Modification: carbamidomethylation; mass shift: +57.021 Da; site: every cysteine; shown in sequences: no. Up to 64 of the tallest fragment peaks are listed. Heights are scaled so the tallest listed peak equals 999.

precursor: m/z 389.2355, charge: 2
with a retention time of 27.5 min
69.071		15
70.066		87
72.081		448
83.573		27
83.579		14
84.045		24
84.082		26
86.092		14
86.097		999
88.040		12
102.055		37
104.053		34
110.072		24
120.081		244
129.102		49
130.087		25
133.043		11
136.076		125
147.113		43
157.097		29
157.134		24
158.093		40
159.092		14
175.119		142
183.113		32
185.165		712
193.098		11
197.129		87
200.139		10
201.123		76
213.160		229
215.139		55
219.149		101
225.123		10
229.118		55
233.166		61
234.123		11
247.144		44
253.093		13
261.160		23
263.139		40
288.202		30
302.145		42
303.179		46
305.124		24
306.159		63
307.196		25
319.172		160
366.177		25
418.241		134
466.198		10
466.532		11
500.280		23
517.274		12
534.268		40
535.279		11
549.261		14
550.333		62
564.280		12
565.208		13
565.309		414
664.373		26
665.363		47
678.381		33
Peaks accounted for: imm. L/I (86.097) | a2 (185.165) | imm. V (72.081) | y5 (565.309) | imm. F (120.081) | b2 (213.160) | y3 (319.172) | y1 (175.119) | y4 (418.241) | internal-VF-CO (219.149) | internal-VF (247.144) | y3-NH3 (302.145) | y1-NH3 (158.093) | y6 (664.373)
Sequences that fit:
* LVFVSGR (high, 99%)
Modifications: none
Theoretical neutral mass: 776.4545 Da
Precursor error: +2.5 ppm
Share of listed intensity explained: 70%
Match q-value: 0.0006
Species: Psylliodes chrysocephalus
Observed mass: 776.456 Da
Residues whose order the peaks leave open: S5-G6

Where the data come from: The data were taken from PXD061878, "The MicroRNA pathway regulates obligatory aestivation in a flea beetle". Sampled organism(s): Psylliodes chrysocephalus. Recorded for this sample: material: whole body, adult females (pool of 4). Protease for the digest: trypsin. Instrument and fragmentation method: Q Exactive, HCD.